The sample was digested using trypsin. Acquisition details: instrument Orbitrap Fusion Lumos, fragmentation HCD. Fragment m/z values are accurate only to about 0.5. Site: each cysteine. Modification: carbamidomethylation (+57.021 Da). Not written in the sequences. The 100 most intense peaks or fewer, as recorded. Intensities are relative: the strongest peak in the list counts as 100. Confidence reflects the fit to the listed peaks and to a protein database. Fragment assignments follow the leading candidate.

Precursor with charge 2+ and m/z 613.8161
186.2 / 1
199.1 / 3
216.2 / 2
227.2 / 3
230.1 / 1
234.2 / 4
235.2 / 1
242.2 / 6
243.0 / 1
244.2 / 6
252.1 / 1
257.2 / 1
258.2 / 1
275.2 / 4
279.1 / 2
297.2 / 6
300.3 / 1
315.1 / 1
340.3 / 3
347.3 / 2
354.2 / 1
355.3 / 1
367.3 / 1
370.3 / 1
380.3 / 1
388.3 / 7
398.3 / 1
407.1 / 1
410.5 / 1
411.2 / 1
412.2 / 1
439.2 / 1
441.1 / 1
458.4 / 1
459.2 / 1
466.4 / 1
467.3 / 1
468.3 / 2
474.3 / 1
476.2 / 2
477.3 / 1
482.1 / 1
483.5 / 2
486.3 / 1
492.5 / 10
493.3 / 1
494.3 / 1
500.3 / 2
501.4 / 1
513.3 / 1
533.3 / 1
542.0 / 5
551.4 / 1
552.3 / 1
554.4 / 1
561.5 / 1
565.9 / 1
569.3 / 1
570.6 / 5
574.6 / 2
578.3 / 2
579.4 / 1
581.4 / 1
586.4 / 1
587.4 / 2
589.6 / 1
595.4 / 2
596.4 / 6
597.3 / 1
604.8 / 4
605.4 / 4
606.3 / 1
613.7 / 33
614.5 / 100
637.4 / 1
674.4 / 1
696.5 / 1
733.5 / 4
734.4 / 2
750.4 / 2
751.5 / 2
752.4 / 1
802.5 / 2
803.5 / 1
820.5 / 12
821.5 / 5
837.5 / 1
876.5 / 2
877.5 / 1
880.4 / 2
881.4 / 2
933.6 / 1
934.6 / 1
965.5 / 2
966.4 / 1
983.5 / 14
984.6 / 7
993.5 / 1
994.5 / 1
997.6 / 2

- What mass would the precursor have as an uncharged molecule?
  (m/z − 1.00728) × 2 = 1225.618 Da.

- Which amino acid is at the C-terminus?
  Lysine, K.

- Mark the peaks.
  y2 (234.2), b3 (244.2), y3 (347.3), b4 (407.1), y8²⁺ (492.5), b5 (494.3), y9²⁺ (542.0), y10²⁺ (570.6), y5-H2O (587.4), prec-H2O²⁺ (604.8), y6 (733.5), b7 (751.5), b7 iso1 (752.4), y7 (820.5), y7 iso1 (821.5), b8 (880.4), y8 (983.5), y8 iso1 (984.6), b9 (993.5), b9 iso1 (994.5)

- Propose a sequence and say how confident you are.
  {"SGVYSKEELSK": "near certain, 99%"}

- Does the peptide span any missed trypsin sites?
  1, after K6.

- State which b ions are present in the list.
  b3, b4, b5, b7, b8 and b9.